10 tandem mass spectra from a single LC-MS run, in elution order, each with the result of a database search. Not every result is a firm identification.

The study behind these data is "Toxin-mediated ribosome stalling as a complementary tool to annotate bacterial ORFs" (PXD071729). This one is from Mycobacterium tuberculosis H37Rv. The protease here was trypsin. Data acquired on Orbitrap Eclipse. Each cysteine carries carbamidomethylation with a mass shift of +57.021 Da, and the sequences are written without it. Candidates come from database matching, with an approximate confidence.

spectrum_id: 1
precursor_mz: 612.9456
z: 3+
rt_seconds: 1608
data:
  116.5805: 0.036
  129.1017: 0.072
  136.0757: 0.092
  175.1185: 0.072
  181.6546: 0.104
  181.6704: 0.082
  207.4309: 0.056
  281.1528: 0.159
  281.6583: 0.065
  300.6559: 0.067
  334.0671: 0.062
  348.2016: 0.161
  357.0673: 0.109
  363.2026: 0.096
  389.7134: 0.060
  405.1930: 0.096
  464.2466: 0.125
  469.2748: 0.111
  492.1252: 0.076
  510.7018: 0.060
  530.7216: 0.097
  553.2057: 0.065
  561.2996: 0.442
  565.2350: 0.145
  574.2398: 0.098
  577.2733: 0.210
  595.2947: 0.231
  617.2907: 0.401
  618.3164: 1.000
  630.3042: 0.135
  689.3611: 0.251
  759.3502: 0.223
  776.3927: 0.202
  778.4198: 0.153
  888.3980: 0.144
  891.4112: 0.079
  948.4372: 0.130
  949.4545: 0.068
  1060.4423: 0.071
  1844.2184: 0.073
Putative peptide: M(+15.99)TRPGAEEGDSAGPTSTR isolated at M+1
Chance of being right: 98%
Residues whose order the peaks leave open: M1-R3, P4-A6, S16-T17
Identified fragments:
  618.3164 y6
  561.2996 y5
  689.3611 y7
  759.3502 b7
  776.3927 y8
  281.1528 y5²⁺
  565.2350 b11-H2O²⁺
  888.3980 b8
  630.3042 b6
  948.4372 y10
  464.2466 y4
  574.2398 b11²⁺
  530.7216 b10²⁺
  363.2026 y3
  405.1930 b3
  891.4112 y9
  175.1185 y1
  1060.4423 b10
  300.6559 y6-H2O²⁺

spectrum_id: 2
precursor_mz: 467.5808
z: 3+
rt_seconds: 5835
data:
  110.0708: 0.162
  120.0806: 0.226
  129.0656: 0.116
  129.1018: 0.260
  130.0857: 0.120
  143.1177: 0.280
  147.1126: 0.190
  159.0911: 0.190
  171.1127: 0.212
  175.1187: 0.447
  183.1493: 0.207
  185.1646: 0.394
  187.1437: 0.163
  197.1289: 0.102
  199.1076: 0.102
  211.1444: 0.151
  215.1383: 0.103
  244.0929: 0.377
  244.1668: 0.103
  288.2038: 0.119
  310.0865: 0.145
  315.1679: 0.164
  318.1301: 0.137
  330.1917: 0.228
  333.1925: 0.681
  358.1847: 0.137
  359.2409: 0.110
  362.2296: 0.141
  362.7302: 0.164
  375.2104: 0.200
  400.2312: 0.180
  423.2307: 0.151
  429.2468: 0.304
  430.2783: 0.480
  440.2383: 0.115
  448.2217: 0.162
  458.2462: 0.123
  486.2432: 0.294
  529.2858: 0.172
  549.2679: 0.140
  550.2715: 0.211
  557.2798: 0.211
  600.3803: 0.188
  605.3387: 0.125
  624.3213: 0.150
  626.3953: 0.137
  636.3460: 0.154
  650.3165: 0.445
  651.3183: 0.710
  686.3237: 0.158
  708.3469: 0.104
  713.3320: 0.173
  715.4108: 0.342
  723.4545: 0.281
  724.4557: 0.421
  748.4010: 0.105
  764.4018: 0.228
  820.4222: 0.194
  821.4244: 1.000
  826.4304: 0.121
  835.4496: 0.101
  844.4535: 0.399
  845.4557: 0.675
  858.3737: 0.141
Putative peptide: RSNQAEN(+0.98)GIAALR
Chance of being right: 99%
Residues whose order the peaks leave open: R1-N3
Identified fragments:
  430.2783 y4
  175.1187 y1
  844.4535 y8
  715.4108 y7
  486.2432 b4
  330.1917 a3
  557.2798 b5
  600.3803 y6
  529.2858 a5
  686.3237 b6
  858.3737 b8
  358.1847 b3
  458.2462 y9²⁺
  288.2038 y2
  359.2409 y3

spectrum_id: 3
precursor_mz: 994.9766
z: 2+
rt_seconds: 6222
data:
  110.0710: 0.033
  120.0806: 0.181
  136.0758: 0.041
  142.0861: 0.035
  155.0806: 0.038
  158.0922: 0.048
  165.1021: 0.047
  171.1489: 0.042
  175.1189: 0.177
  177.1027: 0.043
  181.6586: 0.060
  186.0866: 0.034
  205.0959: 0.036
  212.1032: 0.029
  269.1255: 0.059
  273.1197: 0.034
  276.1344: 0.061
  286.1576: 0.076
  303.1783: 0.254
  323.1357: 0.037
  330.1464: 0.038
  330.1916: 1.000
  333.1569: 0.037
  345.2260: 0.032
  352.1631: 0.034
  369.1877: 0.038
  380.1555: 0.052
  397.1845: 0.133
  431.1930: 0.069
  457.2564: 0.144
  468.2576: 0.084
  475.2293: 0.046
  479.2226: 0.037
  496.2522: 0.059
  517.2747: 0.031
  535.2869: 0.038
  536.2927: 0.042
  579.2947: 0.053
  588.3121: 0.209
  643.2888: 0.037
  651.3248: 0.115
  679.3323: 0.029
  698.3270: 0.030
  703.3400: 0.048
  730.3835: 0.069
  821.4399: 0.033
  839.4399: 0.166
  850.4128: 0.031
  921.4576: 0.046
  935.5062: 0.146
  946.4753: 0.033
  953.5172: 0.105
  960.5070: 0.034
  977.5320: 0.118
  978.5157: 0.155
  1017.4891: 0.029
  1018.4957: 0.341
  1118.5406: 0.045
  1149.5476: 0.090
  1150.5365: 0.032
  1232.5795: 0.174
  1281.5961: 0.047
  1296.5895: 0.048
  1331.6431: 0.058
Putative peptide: FQGFEVYTATN(+0.98)GAQALDR
Chance of being right: 80%
Identified fragments:
  120.0806 immonium F
  175.1189 y1
  730.3835 y7
  276.1344 b2
  158.0922 y1-NH3
  1281.5961 y12
  1118.5406 y11
  136.0758 immonium Y
  333.1569 b3
  273.1197 y2-NH3
  946.4753 y9
  1017.4891 y10

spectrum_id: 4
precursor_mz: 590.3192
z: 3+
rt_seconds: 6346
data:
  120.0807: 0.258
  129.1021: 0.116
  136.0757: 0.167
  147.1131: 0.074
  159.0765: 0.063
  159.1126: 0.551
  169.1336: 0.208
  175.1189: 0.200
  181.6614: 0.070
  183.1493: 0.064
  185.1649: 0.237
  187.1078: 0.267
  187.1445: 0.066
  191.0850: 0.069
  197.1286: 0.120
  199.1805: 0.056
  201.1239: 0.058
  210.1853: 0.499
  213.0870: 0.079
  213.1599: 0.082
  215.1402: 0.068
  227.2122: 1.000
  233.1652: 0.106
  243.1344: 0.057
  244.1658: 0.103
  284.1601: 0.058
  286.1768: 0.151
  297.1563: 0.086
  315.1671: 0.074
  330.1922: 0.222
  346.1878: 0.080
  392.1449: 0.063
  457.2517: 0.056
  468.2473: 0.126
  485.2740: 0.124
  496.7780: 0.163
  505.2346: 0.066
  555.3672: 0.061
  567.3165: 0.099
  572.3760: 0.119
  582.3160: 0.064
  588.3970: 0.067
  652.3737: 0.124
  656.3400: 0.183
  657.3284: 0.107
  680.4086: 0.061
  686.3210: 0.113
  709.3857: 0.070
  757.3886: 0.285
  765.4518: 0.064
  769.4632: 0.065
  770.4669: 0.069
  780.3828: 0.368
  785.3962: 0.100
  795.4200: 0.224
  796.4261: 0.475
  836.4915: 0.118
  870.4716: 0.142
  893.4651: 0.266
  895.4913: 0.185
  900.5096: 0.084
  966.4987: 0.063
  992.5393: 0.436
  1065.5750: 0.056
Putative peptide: MSPDVGVVLLTGNGPSPK isolated at M+1
Chance of being right: 90%
Residues whose order the peaks leave open: M1-V7, G12-N13, G14-S16
Identified fragments:
  757.3886 y8
  656.3400 y7
  870.4716 y9
  468.2473 y5-NH3
  485.2740 y5
  129.1021 y1-H2O
  686.3210 b7
  244.1658 y2
  785.3962 b8
  147.1131 y1
  191.0850 a2

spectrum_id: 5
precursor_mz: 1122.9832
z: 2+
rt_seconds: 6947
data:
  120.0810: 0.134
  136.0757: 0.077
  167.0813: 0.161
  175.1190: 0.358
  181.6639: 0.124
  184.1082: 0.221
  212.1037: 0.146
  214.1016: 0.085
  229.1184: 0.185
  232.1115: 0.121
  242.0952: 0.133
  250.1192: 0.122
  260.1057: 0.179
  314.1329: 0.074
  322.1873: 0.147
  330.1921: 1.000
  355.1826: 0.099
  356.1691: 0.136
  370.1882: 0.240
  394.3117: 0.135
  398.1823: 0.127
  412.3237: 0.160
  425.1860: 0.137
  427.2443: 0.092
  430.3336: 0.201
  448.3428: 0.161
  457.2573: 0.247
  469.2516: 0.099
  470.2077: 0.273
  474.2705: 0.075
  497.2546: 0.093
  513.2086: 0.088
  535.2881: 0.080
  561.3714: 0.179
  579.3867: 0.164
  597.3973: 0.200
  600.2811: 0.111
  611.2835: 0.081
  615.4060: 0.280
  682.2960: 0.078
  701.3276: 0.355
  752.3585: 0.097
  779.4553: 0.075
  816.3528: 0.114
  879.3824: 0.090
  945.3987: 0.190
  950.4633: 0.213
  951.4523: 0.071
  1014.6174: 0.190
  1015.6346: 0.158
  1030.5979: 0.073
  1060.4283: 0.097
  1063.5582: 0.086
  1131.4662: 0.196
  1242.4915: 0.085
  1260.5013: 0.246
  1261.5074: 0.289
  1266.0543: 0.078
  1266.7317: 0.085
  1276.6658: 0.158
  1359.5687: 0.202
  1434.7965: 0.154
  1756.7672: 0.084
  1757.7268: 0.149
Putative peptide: QMLDPGGWVEADEDTFYDR isolated at M+1
Chance of being right: 99%
Residues whose order the peaks leave open: Q1-M2, L3-D4, P5-W8, F16-D18
Identified fragments:
  175.1190 y1
  701.3276 y5
  1261.5074 y10 M+1
  470.2077 b4-H2O
  1260.5013 y10
  1359.5687 y11
  1131.4662 y9
  945.3987 y7
  260.1057 b2
  212.1037 PGG internal
  356.1691 b3-NH3
  120.0810 immonium F
  242.0952 b2-H2O
  398.1823 PGGW internal
  232.1115 a2
  816.3528 y6
  600.2811 y4
  355.1826 b3-H2O
  1060.4283 y8
  497.2546 PGGWV internal
  1242.4915 y10-H2O
  1756.7672 y15
  682.2960 b7-NH3
  136.0757 immonium Y

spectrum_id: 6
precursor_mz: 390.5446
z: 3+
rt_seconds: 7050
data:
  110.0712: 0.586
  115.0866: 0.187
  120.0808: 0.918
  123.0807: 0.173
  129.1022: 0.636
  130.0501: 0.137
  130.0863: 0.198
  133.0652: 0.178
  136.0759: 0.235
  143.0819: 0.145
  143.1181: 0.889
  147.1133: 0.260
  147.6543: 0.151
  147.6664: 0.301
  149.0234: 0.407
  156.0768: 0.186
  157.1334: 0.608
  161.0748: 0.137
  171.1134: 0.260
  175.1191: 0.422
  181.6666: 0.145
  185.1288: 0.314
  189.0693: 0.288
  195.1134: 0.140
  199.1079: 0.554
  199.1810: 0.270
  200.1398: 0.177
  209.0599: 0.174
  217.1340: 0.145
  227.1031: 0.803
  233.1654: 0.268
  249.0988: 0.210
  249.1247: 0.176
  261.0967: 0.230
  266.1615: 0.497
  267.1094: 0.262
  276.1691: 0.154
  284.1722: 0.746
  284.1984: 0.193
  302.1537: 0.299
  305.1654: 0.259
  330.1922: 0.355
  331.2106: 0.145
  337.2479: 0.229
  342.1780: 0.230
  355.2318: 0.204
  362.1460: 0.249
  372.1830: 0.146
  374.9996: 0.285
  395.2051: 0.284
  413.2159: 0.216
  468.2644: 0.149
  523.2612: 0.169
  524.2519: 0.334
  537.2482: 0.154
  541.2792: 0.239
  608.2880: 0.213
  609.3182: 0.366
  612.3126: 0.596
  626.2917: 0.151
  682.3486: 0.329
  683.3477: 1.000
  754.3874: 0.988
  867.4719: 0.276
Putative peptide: MGLLAAAQEHK isolated at M+1
Chance of being right: 99%
Residues whose order the peaks leave open: M1-G2
Identified fragments:
  683.3477 y6
  754.3874 y7
  284.1722 y2
  129.1022 y1-H2O
  612.3126 y5
  110.0712 immonium H
  266.1615 y2-H2O
  524.2519 y4-NH3
  302.1537 b3
  189.0693 b2
  395.2051 y3-H2O
  867.4719 y8
  147.1133 y1
  541.2792 y4
  342.1780 y6²⁺
  413.2159 y3
  130.0863 y1-NH3
  284.1984 GLL internal
  523.2612 y4-H2O
  468.2644 b5-H2O
  161.0748 a2

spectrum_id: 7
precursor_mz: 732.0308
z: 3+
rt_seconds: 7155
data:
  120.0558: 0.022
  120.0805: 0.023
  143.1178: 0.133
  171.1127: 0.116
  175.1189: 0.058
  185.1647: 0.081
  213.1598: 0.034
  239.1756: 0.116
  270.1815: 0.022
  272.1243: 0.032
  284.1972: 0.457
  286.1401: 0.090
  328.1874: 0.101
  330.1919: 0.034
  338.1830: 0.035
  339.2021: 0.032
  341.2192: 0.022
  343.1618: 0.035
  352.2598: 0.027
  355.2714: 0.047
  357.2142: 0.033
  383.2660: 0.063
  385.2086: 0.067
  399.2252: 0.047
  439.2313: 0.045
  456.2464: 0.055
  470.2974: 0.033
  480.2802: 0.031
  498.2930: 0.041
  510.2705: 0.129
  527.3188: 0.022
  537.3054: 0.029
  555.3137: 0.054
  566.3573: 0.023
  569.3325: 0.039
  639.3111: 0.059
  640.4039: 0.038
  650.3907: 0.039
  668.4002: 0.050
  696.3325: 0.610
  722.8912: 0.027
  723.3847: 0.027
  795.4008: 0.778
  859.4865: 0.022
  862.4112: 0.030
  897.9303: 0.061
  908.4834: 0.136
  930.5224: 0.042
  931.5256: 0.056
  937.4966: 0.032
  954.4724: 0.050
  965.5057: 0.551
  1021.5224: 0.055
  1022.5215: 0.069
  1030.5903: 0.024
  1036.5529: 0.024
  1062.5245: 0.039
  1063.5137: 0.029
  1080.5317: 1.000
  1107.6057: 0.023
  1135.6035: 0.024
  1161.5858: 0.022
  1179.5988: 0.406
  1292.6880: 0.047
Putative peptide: DAVIAMSDRPHPTEADVAAAR isolated at M+1
Chance of being right: 35%
Identified fragments:
  286.1401 b3
  897.9303 y17²⁺
  175.1189 y1
  954.4724 y18²⁺
  399.2252 b4
  862.4112 y16²⁺

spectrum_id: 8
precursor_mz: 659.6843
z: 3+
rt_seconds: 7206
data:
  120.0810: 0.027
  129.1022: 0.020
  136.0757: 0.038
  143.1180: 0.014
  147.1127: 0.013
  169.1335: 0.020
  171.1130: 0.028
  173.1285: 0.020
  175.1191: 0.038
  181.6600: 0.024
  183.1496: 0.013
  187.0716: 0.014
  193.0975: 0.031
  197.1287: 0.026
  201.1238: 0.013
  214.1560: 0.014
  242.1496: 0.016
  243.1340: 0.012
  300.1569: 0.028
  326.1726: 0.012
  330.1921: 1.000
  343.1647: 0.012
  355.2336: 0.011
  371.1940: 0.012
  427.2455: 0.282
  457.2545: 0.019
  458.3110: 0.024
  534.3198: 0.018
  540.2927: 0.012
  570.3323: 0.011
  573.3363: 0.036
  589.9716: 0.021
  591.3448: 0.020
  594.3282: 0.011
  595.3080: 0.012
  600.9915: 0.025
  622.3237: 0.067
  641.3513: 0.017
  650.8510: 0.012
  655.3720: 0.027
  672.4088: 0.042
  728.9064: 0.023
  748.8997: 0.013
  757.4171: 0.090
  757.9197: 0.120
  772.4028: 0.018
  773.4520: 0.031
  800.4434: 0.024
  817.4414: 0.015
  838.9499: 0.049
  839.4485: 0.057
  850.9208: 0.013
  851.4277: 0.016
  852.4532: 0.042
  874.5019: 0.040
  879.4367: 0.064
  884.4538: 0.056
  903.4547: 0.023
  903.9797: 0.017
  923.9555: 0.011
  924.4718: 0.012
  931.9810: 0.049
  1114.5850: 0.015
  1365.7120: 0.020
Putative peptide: QLLEQLTEM(+15.99)TTVDAVIR isolated at M+1
Chance of being right: 90%
Residues whose order the peaks leave open: Q1-L2, E4-M9, A14-I16
Identified fragments:
  672.4088 y6
  874.5019 y8
  175.1191 y1
  573.3363 y5
  773.4520 y7
  655.3720 y6-NH3
  458.3110 y4
  242.1496 b2
  214.1560 a2
  595.3080 b5-NH3
  594.3282 b5-H2O
  355.2336 b3

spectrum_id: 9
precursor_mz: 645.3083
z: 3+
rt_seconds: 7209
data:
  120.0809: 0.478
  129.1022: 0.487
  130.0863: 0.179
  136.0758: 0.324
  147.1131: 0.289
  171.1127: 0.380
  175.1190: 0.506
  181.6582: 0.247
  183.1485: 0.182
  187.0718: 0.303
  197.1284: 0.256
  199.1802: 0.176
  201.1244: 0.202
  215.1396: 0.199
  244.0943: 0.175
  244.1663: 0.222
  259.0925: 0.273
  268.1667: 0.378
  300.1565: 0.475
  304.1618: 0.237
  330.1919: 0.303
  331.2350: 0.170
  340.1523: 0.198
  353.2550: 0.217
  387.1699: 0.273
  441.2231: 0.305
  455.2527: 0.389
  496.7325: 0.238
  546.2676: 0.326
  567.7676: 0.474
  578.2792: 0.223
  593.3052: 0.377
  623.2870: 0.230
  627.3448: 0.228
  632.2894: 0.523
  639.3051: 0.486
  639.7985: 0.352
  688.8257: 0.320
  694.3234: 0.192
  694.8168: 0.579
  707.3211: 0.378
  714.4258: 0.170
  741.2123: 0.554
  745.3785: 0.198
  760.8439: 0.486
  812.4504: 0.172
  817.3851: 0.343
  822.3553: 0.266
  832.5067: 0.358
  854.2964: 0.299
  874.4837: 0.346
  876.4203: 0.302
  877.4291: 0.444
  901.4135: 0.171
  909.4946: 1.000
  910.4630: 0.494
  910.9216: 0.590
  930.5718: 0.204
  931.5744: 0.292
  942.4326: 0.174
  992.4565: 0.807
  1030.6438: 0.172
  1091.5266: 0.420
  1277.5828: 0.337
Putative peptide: IGELDQGEVGLDEHHER isolated at M+1
Chance of being right: 99%
Residues whose order the peaks leave open: I1-G2, D5-Q6, G7-E8, G10-L11
Identified fragments:
  992.4565 y8
  694.8168 y12-NH3²⁺
  175.1190 y1
  639.3051 y11²⁺
  760.8439 y13²⁺
  300.1565 b3
  1091.5266 y9
  171.1127 b2
  707.3211 y5
  817.3851 y14²⁺
  1277.5828 y11
  546.2676 y9²⁺
  441.2231 y3
  822.3553 y6
  496.7325 y8²⁺
  304.1618 y2
  578.2792 y4
  694.3234 y12-H2O²⁺
  901.4135 y16-H2O²⁺

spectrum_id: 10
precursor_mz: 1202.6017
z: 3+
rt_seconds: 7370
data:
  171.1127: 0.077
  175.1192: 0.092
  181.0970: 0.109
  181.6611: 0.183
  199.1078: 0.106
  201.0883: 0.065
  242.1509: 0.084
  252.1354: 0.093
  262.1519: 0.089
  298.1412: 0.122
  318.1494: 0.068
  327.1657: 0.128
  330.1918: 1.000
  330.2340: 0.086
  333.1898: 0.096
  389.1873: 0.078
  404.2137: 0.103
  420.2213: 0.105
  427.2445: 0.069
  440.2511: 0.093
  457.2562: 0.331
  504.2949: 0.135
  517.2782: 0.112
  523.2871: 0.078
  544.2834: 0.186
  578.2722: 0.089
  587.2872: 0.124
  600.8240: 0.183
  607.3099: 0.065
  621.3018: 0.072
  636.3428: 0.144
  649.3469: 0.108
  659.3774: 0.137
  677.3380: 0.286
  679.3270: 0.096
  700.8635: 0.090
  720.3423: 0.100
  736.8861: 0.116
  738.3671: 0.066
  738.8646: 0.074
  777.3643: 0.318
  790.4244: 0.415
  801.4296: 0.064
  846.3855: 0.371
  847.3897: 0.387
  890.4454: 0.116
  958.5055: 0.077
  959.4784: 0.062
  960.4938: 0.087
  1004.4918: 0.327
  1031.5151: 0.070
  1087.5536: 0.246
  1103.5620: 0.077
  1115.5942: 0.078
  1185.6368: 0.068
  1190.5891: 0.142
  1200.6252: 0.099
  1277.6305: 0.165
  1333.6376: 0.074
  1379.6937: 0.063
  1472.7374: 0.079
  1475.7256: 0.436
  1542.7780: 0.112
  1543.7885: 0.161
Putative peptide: TGQPGHVLPAEIAEAAPTAGLM(+15.99)PTSSVNLGNWSASR isolated at M+2
Chance of being right: 98%
Residues whose order the peaks leave open: T1-H6, P9-A10, P17-M22, P23-T24, N31-W32
Identified fragments:
  1475.7256 y14
  790.4244 b8
  1004.4918 y9
  777.3643 y7
  677.3380 b7
  1087.5536 b11
  544.2834 b11²⁺
  600.8240 b12²⁺
  1277.6305 y12
  1543.7885 b16 M+1
  636.3428 b13²⁺
  1190.5891 y11
  504.2949 PGHVL internal
  327.1657 PTAG internal
  587.2872 y11-NH3²⁺
  298.1412 PAE internal
  890.4454 y8
  1542.7780 b16
  181.0970 PT-H2O internal
  649.3469 a7
  199.1078 PT internal
  420.2213 y4
  720.3423 y6
  1200.6252 b12
  333.1898 y3
  440.2511 PTAGL internal
  175.1192 y1
  700.8635 b14²⁺
  578.2722 b6
  262.1519 y2
  242.1509 AGL internal
  389.1873 y7²⁺
  171.1127 GL internal
  1103.5620 y10
  958.5055 b10
  738.8646 y14²⁺ M+1
  1031.5151 y20²⁺
  318.1494 GLM(+15.99) internal
  738.3671 y14²⁺
  201.0883 AE internal